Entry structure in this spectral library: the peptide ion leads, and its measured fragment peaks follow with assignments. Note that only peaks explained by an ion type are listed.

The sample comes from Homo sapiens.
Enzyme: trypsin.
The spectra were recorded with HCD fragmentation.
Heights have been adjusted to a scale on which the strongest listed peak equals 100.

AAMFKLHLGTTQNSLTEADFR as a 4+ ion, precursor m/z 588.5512
115.087,11% [a2+]
120.081,41% [imm. F]
143.081,10% [b2+]
173.128,8% [SL-CO internal]
175.119,17% [y1+]
201.123,6% [SL internal]
231.097,8% [TE internal]
274.123,10% [b3+]
322.188,80% [y2+]
437.212,10% [y3+]
508.252,28% [y4+]
637.292,30% [y5+]
641.344,9% [b12-H2O++]
650.347,12% [b12++]
707.372,18% [b13++]
738.342,100% [y6+]
741.883,11% [b14-H2O++]
742.381,13% [b14-H2O++ isotope]
799.430,8% [b7+]
851.427,15% [y7+]
Match probability: 0.99

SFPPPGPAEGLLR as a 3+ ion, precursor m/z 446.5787
102.055,9% [imm. E]
120.081,57% [imm. F]
175.119,32% [y1+]
207.113,100% [a2+]
235.107,24% [b2+]
288.201,9% [y2+]
349.188,30% [PPPG internal]
378.224,8% [y7++]
455.261,34% [y9++]
458.307,37% [y4+]
503.788,96% [y10++]
517.274,16% [PPPGPA internal]
552.309,8% [y11++]
565.275,6% [b6-H2O+]
569.345,6% [y5-H2O+]
583.283,7% [b6+]
587.353,32% [y5+]
658.386,21% [y6+]
812.463,8% [y8+]
909.519,44% [y9+]
1006.566,6% [y10+]
Match probability: 0.99